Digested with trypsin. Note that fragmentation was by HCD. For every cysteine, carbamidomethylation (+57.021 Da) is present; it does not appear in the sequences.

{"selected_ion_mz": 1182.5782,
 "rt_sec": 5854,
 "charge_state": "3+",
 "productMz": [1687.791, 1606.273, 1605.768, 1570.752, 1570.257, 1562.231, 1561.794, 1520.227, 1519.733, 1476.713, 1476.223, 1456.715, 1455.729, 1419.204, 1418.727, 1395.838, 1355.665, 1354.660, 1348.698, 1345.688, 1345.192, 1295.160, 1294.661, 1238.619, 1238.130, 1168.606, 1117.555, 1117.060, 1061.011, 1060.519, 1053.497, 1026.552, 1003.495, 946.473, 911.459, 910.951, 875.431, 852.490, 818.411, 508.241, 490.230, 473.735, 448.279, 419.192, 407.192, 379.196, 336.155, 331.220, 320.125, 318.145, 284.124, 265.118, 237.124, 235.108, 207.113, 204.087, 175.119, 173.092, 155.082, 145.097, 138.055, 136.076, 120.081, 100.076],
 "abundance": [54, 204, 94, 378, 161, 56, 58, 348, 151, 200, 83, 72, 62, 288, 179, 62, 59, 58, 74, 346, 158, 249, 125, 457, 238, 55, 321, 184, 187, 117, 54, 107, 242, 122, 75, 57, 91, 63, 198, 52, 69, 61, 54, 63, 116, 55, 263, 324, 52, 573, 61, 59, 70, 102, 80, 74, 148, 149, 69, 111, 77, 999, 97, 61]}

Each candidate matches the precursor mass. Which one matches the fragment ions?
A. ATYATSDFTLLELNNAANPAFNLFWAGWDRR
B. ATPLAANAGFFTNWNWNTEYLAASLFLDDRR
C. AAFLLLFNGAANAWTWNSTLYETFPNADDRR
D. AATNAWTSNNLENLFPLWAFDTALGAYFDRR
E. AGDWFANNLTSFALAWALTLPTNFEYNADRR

A fits best. Matching b and y ions: 22 for A, 3 for B, 3 for C, 2 for D and 2 for E.

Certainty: almost certain
Identified fragments:
imm F 120.081
imm Y 136.076
a2 145.097
b2-H2O 155.082
b2 173.092
y1 175.119
int YA-CO 207.113
int YA 235.108
int TY-CO 237.124
int TY 265.118
b3-H2O 318.145
y2 331.220
b3 336.155
a4 379.196
b4 407.192
y7++ 473.735
b5-H2O 490.230
b5 508.241
y13++ 818.411
y14++ 875.431
y15++ 910.951
y15++ isotope 911.459
y7 946.473
y17++ 1003.495
b10-H2O 1053.497
y18++ 1060.519
y18++ isotope 1061.011
y19++ 1117.060
y19++ isotope 1117.555
y21++ 1238.130
y22++ 1294.661
y22++ isotope 1295.160
y23++ 1345.192
y23++ isotope 1345.688
y24++ 1418.727
y25++ 1476.223
y25++ isotope 1476.713
y26++ 1519.733
y26++ isotope 1520.227
y27++ 1570.257
y27++ isotope 1570.752
y28++ 1605.768
y28++ isotope 1606.273